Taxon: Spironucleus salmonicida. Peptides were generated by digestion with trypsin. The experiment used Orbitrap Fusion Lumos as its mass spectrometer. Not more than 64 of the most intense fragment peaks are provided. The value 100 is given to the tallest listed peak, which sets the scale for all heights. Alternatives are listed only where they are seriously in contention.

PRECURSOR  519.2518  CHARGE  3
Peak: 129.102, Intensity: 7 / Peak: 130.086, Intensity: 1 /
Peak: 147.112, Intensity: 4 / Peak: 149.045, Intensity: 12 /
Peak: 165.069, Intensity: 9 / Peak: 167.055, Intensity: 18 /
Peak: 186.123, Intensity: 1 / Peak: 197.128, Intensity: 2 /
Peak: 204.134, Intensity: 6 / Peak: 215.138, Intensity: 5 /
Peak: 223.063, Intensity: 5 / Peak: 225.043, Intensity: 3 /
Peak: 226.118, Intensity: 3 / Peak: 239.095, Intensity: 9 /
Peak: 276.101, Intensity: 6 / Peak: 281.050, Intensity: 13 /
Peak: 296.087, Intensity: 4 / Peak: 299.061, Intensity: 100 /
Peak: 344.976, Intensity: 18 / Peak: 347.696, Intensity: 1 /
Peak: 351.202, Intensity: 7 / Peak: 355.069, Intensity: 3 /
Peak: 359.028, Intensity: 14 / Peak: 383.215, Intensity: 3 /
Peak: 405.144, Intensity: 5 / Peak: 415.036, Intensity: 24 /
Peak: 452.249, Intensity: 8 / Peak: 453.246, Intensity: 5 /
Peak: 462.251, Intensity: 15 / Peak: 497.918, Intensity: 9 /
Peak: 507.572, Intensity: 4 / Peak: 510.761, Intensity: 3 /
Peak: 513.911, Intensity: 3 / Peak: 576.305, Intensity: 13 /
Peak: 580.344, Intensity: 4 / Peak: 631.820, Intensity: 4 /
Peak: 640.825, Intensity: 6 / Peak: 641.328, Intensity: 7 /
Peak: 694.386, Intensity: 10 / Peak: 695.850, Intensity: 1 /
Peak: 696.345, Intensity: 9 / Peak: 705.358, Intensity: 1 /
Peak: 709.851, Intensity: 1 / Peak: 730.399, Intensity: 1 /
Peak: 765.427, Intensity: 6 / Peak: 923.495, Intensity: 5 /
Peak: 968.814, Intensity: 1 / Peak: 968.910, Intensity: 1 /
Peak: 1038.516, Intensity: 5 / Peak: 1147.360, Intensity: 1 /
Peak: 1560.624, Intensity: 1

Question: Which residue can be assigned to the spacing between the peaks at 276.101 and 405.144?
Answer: The interval measures 129.043 and matches glutamate (E), residue mass 129.043.

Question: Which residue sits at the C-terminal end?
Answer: Lysine, i.e. K.

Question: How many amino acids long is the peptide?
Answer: It contains 14 residues.

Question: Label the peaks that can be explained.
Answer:
147.112	y1 +K
204.134	y2 +G
351.202	y3 +F
452.249	y4 +T
580.344	y5 +K
694.386	y6 +N
347.696	y6 2+
765.427	y7 +A
383.215	y7 2+
923.495	y9 +GT
462.251	y9 2+
1038.516	y10 +D
576.305	y11 2+ +L
640.825	y12 2+ +E
276.101	b2 +M(ox)Q
405.144	b3 +E
129.102	y1-H2O
130.086	y1-NH3
186.123	y2-H2O
453.246	y9-H2O 2+
510.761	y10-H2O 2+
631.820	y12-H2O 2+
695.850	y13-H2O 2+
696.345	y13-NH3 2+
497.918	prec-CH4SO 3+
641.328	y12 2+ M+1

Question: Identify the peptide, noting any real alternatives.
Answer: {"M(ox)QELDGTANKTFGK": 0.99}